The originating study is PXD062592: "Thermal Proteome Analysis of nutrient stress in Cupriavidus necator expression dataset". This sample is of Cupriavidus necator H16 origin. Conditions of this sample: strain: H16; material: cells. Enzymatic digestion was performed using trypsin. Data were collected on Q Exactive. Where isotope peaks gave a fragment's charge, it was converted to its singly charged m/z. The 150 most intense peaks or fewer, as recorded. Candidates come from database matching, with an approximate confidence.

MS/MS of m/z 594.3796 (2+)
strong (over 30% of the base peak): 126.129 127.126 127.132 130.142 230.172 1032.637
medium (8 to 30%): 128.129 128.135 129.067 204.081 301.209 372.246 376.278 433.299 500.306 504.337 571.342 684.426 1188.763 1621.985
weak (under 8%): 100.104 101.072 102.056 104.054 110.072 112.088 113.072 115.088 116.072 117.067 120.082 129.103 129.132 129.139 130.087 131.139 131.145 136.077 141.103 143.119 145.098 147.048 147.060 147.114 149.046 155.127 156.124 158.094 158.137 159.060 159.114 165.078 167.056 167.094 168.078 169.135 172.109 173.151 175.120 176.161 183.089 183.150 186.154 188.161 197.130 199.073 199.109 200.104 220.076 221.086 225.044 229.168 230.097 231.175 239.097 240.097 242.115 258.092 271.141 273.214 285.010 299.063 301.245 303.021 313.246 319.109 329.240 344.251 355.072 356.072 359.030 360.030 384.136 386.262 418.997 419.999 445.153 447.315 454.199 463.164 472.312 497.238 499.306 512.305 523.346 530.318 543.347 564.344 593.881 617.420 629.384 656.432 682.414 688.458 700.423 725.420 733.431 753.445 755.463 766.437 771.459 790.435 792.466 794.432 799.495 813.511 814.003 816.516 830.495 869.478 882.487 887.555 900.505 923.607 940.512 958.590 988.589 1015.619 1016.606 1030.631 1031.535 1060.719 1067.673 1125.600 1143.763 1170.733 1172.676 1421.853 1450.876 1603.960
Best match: [TMT6plex]-AAQALAGK[TMT6plex]
Reliability: 99%
PTMs: a TMT 6/10/11-plex tag on the N-terminus and a TMT 6/10/11-plex tag on K8; Chemical formula: C47[13C]8H96N12[15N]2O14; Precursor mass error: +0.6 ppm; Cleavages seen: 7 of 7; From protein: Alpha/beta hydrolase (H16_A1312, Q0KC19); Location: 229-236; Protein's organism: Cupriavidus necator
Labelled peaks:
101.072: imm. Q
126.129: reporter
127.126: reporter
127.132: reporter
128.129: reporter
128.135: reporter
129.132: reporter
129.139: reporter
130.142: reporter
131.139: reporter
131.145: reporter
230.172: tag ion
231.175: tag ion isotope
271.141: internal-AQA
273.214: a1+
301.209: b1+
344.251: a2+
372.246: b2+
376.278: y1+
433.299: y2+
472.312: a3+
500.306: b3+
504.337: y3+
543.347: a4+
571.342: b4+
617.420: y4+
656.432: a5+
684.426: b5+
688.458: y5+
755.463: b6+
799.495: y6-NH3+
816.516: y6+
887.555: y7+